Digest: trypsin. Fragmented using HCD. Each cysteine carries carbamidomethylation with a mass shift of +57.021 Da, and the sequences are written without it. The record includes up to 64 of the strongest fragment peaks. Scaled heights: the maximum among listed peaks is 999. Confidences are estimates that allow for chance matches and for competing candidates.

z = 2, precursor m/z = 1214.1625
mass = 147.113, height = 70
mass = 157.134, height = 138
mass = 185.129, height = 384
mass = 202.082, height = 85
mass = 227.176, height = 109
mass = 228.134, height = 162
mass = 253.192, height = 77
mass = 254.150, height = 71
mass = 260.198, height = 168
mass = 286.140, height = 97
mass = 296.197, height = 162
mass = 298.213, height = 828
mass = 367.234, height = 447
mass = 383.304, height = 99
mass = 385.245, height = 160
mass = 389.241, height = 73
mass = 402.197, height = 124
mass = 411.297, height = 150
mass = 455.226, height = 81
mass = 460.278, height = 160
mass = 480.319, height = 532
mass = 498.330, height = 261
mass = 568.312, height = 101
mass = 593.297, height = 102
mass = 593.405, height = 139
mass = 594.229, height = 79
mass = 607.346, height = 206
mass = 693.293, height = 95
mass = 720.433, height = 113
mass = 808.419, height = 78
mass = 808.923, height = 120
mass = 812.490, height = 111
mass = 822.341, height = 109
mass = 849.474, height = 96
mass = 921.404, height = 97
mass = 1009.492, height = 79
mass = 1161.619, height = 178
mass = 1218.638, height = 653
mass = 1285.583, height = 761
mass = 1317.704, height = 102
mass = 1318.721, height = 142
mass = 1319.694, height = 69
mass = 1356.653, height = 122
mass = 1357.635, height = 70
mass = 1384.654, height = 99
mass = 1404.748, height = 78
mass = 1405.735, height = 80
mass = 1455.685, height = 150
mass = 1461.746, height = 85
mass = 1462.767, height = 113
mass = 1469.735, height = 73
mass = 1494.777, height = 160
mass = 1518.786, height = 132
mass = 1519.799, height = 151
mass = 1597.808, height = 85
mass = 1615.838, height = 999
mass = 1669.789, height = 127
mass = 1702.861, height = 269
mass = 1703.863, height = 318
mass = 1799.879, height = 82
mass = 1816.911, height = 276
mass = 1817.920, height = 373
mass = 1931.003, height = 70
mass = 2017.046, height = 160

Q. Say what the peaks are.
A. y1 (147.11), a2 (157.13), b2 (185.13), internal NS (202.08), internal IL (227.18), internal VGP (254.15), y2 (260.20), b3 (298.21), a4 (383.30), y3 (389.24), internal SINS (402.20), b4 (411.30), internal PGGSVG (455.23), y4 (460.28), b5-H2O (480.32), b5 (498.33), b6-H2O (593.41), y5 (607.35), y6 (720.43), y16++ (808.42), y16++ M+1 (808.92), b8 (812.49), y7 (849.47), y10 (1161.62), y11 (1218.64), y12 (1317.70), y13 (1404.75), y15 (1518.79), y15 M+1 (1519.80), y16 (1615.84), y17 (1702.86), y17 M+1 (1703.86), y18-NH3 (1799.88), y18 (1816.91), y18 M+1 (1817.92)

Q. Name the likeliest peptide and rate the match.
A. AILISINSPGGSVGPSQELFAEIK, secure, 98%
Probable second peptide in the scan: VQMGSSGIDVAVPSDYMVEVMSK, charge 2, m/z 1215.07; its peaks: b2 (228.13), y5 (593.30), y11 (1285.58), y12 (1384.65), y13 (1455.69), y15 (1669.79)